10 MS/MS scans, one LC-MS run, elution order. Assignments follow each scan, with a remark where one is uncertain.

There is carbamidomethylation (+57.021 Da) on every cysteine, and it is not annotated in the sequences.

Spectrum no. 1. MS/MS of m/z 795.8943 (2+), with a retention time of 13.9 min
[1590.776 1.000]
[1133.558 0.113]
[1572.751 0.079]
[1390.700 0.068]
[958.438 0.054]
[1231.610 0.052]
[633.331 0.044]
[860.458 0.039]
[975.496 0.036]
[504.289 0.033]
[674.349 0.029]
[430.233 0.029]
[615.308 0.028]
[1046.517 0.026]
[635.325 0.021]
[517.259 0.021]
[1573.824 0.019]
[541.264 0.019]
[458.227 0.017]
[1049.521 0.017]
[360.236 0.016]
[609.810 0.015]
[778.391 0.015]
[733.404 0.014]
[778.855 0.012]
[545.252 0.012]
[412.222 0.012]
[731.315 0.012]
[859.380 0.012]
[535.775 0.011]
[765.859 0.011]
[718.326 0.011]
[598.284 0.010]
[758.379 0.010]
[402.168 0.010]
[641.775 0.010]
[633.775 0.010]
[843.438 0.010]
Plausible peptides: unassigned

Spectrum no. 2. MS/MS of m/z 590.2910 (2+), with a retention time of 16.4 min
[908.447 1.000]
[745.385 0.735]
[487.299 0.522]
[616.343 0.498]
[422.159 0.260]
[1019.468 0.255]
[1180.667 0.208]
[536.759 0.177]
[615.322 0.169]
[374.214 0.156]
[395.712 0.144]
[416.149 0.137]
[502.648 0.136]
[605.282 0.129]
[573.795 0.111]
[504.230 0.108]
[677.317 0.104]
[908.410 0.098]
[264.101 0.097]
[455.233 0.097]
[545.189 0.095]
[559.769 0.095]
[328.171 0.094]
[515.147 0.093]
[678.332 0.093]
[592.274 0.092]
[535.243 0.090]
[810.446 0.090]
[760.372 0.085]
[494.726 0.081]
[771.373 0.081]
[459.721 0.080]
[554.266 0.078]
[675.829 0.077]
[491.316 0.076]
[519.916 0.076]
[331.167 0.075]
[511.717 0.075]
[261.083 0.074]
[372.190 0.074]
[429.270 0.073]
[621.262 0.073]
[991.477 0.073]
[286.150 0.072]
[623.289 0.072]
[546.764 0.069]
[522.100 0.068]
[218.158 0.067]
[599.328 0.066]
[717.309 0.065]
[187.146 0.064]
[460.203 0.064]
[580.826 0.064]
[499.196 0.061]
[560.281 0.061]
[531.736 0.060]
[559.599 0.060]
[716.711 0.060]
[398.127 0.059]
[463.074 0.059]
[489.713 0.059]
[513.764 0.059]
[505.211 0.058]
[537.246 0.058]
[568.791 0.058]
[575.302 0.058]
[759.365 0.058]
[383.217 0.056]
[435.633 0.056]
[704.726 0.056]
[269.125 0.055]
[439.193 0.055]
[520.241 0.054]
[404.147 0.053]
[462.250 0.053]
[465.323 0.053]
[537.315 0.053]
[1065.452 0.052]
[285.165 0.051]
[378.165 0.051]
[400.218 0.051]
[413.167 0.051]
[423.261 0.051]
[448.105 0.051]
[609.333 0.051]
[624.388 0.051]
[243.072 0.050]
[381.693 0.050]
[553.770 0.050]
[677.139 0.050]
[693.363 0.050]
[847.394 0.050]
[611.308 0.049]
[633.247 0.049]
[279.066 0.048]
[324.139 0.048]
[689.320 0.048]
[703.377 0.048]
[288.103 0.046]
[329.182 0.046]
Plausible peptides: no reliable match

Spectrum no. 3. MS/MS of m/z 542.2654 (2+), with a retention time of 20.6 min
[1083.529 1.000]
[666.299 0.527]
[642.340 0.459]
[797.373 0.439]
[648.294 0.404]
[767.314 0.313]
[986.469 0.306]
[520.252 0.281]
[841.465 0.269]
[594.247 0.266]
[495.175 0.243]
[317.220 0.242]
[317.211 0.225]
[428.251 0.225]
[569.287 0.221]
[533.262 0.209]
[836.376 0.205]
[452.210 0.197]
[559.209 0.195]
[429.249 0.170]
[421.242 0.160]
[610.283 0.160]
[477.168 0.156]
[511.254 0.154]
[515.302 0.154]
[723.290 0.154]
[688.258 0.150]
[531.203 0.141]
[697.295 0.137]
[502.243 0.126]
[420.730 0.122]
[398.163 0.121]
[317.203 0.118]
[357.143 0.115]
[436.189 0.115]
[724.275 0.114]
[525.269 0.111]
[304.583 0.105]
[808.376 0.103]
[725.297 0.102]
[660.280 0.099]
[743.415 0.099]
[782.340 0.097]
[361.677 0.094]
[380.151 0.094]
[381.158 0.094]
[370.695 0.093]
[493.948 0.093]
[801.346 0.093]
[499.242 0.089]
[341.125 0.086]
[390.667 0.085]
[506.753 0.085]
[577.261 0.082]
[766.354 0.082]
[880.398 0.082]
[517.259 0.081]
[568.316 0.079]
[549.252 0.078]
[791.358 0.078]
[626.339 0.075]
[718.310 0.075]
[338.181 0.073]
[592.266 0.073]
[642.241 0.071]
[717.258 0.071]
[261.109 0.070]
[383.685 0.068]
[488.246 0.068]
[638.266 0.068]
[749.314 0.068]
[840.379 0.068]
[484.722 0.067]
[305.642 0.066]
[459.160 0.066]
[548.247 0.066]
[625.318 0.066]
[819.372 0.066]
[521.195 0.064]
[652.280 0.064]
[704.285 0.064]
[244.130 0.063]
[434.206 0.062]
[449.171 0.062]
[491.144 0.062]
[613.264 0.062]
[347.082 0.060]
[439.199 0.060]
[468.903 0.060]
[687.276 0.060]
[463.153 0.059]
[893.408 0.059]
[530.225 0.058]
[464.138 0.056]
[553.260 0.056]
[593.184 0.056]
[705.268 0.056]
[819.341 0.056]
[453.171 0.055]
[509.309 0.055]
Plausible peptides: unassigned

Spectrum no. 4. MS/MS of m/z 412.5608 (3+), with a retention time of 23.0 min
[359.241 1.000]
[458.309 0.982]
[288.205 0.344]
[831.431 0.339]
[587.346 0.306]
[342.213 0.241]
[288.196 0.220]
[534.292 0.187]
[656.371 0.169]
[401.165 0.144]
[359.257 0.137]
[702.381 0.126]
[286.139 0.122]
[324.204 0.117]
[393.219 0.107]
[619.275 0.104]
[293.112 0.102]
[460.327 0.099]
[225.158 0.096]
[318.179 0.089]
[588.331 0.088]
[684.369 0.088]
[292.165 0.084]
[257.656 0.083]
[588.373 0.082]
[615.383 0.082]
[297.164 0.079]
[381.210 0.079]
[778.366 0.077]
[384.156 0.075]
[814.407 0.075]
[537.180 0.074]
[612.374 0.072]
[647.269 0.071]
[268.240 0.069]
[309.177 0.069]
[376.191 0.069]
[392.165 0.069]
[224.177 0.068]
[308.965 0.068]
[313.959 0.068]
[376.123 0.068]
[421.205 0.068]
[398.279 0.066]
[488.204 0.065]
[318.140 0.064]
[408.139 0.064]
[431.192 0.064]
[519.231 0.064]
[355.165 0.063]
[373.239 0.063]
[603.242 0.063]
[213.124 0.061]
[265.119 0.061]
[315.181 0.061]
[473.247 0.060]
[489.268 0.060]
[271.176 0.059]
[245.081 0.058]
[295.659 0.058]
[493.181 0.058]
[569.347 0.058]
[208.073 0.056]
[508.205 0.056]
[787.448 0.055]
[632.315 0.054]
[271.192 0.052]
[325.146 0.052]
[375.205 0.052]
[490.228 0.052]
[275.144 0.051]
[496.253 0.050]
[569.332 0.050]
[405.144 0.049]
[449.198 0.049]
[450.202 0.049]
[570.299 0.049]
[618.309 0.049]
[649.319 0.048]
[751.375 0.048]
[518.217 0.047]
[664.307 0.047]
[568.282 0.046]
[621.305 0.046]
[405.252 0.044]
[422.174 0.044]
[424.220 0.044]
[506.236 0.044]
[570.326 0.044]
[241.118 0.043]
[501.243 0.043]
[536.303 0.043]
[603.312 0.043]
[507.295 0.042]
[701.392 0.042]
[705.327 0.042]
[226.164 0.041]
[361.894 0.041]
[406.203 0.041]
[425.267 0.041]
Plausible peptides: unidentified

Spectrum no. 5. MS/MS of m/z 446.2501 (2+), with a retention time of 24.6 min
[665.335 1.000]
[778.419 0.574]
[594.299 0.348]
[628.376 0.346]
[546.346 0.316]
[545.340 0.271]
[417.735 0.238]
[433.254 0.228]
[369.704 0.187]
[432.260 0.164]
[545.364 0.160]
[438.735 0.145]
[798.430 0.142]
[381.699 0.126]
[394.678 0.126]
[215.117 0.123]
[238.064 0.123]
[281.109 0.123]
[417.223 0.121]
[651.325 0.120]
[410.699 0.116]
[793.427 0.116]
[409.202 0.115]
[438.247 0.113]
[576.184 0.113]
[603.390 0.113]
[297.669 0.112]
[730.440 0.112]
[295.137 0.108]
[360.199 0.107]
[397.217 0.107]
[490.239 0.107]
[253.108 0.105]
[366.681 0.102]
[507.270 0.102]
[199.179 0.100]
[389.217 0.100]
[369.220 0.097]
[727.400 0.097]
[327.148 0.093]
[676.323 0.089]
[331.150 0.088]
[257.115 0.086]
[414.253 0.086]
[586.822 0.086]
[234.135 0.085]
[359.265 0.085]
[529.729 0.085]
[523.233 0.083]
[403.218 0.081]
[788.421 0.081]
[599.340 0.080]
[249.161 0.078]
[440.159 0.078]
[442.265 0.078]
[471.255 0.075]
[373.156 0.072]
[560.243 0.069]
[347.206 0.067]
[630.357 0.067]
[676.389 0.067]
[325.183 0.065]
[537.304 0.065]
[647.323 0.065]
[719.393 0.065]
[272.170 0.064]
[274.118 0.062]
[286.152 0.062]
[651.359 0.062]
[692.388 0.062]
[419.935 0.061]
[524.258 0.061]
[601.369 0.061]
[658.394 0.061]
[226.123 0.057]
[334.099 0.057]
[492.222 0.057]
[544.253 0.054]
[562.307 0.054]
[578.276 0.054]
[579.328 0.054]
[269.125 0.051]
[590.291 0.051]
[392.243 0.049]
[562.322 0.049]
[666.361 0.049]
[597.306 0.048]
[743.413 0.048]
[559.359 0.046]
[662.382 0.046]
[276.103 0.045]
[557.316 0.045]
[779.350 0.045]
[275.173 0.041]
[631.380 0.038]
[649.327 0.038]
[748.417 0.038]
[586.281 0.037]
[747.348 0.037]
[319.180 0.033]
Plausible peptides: unidentified
A peptide near this m/z would explain some peaks: ILASFGQR (2+, m/z 446.25): y3 360.199, y4 507.270, y5 594.299, y6 665.335, y7 778.419

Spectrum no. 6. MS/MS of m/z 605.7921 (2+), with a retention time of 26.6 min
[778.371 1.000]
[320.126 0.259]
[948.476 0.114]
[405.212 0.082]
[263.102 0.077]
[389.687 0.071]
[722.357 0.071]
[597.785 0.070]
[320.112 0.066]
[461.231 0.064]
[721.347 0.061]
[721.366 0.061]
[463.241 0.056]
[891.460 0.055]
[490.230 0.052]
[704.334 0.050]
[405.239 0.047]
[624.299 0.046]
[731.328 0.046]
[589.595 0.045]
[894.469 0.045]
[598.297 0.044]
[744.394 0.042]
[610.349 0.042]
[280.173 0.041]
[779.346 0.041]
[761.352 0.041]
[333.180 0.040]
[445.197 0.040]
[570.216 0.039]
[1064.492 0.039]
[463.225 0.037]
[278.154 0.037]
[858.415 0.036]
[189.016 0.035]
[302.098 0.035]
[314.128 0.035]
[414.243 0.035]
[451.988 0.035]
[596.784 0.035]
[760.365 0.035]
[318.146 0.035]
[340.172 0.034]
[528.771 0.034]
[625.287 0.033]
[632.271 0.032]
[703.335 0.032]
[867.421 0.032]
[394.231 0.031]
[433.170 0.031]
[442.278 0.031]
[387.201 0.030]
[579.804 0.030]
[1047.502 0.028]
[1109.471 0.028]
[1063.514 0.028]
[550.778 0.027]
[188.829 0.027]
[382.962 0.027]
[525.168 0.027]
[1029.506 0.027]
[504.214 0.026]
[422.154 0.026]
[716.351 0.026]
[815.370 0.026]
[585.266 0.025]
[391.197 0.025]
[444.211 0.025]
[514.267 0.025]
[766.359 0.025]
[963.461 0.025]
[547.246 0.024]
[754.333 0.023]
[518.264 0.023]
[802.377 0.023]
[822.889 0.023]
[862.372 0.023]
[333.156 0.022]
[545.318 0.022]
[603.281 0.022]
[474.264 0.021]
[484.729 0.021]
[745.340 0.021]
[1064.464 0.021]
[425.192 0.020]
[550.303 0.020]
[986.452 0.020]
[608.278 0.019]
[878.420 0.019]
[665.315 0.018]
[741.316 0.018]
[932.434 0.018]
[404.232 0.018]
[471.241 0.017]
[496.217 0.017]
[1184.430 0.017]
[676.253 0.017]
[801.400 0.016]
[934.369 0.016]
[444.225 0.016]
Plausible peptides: no confident match

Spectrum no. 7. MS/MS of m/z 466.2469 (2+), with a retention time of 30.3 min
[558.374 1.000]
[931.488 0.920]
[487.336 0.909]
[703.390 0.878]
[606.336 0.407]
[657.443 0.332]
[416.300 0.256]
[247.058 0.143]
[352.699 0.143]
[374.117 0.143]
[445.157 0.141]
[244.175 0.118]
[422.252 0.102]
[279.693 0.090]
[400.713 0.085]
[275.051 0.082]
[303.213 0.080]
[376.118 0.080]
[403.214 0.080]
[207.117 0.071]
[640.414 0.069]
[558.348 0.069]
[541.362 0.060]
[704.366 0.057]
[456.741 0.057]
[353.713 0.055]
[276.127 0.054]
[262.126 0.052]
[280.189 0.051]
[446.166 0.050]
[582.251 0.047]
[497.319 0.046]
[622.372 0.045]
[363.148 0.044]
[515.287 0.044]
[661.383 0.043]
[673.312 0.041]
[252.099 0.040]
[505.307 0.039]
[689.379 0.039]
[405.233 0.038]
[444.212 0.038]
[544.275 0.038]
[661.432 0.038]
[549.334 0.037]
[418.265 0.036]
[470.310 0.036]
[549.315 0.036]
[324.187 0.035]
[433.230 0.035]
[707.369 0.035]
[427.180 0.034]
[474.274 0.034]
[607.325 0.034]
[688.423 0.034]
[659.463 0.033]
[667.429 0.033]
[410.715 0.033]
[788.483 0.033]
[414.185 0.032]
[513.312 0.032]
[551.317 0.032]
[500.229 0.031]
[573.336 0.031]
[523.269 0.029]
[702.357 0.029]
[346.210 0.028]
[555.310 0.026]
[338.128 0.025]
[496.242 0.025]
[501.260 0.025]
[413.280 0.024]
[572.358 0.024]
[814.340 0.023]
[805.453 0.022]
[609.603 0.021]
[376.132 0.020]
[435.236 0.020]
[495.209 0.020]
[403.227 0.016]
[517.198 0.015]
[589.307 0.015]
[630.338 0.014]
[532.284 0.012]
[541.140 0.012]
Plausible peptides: unidentified

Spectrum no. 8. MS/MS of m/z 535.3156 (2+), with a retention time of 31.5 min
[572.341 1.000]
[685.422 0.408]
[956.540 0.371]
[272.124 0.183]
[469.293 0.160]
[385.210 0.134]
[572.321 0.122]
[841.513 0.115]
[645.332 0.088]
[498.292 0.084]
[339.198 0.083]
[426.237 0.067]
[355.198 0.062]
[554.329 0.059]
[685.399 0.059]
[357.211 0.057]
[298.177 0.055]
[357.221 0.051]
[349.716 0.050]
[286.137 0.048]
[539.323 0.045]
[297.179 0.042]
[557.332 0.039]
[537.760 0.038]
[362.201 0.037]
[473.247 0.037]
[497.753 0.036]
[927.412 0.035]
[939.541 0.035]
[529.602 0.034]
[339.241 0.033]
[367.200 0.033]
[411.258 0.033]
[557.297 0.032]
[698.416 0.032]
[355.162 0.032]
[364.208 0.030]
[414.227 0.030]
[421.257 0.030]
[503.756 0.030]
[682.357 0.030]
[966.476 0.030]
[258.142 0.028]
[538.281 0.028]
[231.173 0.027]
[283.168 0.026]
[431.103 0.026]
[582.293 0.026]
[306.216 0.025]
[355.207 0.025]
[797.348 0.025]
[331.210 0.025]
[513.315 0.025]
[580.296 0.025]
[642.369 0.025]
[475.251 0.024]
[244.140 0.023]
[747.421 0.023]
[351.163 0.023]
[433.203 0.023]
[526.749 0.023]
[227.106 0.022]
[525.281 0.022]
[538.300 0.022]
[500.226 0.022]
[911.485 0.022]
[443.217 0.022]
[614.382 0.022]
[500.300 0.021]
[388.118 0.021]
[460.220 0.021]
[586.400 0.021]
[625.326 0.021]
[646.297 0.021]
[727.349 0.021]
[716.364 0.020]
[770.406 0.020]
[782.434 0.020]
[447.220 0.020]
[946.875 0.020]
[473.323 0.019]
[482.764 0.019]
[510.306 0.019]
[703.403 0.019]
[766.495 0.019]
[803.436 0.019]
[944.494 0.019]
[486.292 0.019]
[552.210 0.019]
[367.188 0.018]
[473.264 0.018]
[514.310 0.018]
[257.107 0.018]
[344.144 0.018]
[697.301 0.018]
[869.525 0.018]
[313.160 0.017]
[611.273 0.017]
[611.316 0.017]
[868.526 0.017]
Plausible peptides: unknown

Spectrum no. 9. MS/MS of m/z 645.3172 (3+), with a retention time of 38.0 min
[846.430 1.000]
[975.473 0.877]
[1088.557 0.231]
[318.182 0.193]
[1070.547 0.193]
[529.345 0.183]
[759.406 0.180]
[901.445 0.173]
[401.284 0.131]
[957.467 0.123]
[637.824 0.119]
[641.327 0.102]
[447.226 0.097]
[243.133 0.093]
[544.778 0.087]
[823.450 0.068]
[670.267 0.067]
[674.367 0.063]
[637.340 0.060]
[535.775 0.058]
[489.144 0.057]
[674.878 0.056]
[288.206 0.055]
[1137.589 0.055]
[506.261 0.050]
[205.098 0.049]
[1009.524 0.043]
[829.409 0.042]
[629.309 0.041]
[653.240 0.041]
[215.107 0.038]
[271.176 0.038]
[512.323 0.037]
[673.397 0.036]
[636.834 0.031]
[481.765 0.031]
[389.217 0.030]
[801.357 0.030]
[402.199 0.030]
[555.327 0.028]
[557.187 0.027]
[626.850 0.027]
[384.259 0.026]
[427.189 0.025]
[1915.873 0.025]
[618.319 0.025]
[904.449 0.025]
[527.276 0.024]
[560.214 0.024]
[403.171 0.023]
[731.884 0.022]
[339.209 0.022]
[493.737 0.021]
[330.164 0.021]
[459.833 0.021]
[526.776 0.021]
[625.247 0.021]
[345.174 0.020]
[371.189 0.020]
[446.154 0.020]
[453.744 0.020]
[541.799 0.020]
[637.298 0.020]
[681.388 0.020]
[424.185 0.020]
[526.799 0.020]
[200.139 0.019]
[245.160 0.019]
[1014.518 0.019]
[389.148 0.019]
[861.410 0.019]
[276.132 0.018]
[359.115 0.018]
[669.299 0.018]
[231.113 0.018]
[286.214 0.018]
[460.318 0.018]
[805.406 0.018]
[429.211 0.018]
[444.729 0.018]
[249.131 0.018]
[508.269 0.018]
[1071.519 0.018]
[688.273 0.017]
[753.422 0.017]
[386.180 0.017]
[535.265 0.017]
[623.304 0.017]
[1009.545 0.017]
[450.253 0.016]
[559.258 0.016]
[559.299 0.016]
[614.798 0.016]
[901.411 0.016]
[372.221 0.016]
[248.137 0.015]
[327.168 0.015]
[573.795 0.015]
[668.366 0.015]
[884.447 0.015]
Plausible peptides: no peptide assigned

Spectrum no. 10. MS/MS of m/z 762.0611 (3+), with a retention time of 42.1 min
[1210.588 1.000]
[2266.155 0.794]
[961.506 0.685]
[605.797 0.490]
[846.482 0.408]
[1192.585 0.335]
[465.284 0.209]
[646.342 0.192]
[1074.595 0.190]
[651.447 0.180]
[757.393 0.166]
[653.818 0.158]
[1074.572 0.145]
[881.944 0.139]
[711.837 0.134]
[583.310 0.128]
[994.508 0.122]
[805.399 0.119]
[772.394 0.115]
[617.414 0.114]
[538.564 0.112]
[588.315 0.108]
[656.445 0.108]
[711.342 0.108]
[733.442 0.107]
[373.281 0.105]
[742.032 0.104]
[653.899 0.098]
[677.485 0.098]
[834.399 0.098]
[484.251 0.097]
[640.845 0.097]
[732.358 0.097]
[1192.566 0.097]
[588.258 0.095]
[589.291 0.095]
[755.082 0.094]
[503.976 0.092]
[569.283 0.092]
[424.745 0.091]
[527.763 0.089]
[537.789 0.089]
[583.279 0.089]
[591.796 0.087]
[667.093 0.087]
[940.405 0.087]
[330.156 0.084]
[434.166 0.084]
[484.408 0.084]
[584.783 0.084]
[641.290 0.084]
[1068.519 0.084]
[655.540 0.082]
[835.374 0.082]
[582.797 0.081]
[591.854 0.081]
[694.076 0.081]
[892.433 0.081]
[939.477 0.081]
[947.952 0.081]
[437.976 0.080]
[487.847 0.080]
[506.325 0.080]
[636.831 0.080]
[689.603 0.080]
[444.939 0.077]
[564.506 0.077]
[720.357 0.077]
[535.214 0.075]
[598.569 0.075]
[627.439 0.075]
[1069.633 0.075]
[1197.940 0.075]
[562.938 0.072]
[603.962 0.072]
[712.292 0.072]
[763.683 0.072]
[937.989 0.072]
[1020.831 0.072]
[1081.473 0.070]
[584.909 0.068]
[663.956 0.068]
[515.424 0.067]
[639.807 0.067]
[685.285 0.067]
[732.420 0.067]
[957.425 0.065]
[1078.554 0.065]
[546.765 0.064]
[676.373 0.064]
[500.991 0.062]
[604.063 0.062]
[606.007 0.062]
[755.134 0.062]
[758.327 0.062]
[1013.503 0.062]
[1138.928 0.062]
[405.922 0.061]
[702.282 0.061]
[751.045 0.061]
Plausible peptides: unknown

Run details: The sample comes from Brucella abortus. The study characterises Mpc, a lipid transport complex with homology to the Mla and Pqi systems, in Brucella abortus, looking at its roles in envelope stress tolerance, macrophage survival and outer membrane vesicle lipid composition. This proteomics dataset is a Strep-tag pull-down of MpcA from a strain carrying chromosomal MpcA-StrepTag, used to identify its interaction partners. Cells lysed with DDM buffer and sonicated; avidin blocking; MpcA-StrepTag affinity purification on MagStrep XT beads; FASP tryptic digestion; LC-MS/MS on a timsTOF Pro. The digesting enzyme was trypsin. Mass spectrometer: timsTOF Pro.